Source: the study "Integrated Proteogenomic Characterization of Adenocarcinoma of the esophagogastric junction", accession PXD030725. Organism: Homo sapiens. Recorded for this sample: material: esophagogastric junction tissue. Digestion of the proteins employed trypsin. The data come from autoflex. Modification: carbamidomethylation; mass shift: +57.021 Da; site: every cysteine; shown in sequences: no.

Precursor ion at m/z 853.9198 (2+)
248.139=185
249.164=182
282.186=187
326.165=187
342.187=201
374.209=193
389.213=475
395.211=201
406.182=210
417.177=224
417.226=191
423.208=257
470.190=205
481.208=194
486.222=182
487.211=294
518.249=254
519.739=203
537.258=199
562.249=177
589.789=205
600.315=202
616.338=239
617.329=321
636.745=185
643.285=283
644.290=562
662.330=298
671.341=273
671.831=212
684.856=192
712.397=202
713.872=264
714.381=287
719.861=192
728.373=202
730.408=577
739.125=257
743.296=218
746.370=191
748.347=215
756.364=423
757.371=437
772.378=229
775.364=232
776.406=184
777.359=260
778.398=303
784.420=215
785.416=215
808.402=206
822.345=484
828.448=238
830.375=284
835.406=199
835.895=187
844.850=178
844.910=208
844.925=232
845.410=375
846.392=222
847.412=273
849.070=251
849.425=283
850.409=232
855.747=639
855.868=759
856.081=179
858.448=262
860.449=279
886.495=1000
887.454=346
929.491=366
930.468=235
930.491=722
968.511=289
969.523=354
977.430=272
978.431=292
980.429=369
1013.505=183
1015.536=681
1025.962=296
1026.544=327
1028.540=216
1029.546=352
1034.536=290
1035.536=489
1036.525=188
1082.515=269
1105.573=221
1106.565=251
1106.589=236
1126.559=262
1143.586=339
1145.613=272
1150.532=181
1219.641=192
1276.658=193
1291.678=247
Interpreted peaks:
y3: 389.21
b4: 417.18
y6-H2O: 712.40
y6: 730.41
precursor-H2O++: 844.93
precursor-NH3++: 845.41
y8: 886.50
b9: 977.43
b9 iso1: 978.43
y9: 1015.54
y10-NH3: 1126.56
y10: 1143.59
Best candidate: GMVEFQEGVELVDVR, probability 90%
Mass error: -5.5 ppm
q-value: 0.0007
Protein match: Integrin beta-4 (ITGB4, P16144)
Residues: 931-945
Organism: Homo sapiens
Neutral mass: 1705.825 Da
Order not fixed by the main ion series: G1-E4, G8-V9, E10-V12, D13-R15